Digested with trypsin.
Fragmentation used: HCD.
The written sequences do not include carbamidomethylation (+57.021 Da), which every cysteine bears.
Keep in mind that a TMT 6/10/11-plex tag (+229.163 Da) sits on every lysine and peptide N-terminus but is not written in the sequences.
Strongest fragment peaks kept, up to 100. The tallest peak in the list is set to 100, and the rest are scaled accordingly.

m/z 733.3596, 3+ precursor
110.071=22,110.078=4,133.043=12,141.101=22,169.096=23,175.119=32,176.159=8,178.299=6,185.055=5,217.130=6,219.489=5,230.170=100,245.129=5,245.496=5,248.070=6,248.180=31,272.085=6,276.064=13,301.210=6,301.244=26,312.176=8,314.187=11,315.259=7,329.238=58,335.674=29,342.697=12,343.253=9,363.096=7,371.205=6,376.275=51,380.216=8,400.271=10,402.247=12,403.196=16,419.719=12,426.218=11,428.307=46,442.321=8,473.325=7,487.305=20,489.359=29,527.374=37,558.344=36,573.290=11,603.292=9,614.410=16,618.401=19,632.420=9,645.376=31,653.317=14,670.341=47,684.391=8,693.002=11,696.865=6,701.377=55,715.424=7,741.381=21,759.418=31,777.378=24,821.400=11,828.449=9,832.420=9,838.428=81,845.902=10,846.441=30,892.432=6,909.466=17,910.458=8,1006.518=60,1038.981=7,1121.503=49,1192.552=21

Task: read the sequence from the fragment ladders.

At charge 3+, a precursor m/z of 733.3596 gives a neutral mass of 2197.057 Da.

y ions, from the C-terminus, starting at water plus a proton (19.018):
y1 175.119: +156.101 = R
y2 312.176: +137.057 = H
y3 426.218: +114.042 = N
y4 573.290: +147.072 = F
y5 670.341: +97.051 = P
y6 741.381: +71.040 = A
y7 838.428: +97.047 = P
y8 909.466: +71.038 = A
y9 1006.518: +97.052 = P
Subtracting the last y ion from MH+: 1191.55 = a gap, left open

b series, read from the N-terminus, beginning at a proton (1.007):
b1 329.238: +328.231 = V with the terminal +229.16
b2 400.271: +71.033 = A
b3 487.305: +87.034 = S
b4 558.344: +71.039 = A
b5 645.376: +87.032 = S
b ion 759.418: +114.042 = tentatively N, or G + G
b ion 846.441: +87.023 = S
b ion 1121.503: +275.062 = possibly C(+57.02) + D (order not shown)
b ion 1192.552: +71.049 = A

From these steps alone: VASAS[114.042]S[275.062]APAPAPFNHR.

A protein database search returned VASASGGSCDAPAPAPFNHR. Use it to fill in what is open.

GG weighs 114.043, for the gap of 114.042.
C(cam)D weighs 275.058, for the gap of 275.062.
Whole peptide: calculated 2197.054 Da, measured 2197.057.

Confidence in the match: 0.99
Annotated peaks: 110.071 = imm. H, 133.043 = imm. C(cam), 141.101 = int(AP-28), 169.096 = int(AP), 175.119 = y1, 230.170 = whole tag, 245.129 = int(PF), 248.070 = int(SC), 276.064 = int(CD), 301.244 = a1, 312.176 = y2, 329.238 = b1, 335.674 = y5^2, 363.096 = int(SCD), 400.271 = b2, 419.719 = y7^2, 426.218 = y3, 487.305 = b3, 558.344 = b4, 573.290 = y4, 645.376 = b5, 653.317 = y5-17, 670.341 = y5, 684.391 = b6-18, 741.381 = y6, 759.418 = b7, 821.400 = y7-17, 828.449 = b8-18, 838.428 = y7, 846.441 = b8, 892.432 = y8-17, 909.466 = y8, 1006.518 = y9, 1121.503 = b10, 1192.552 = b11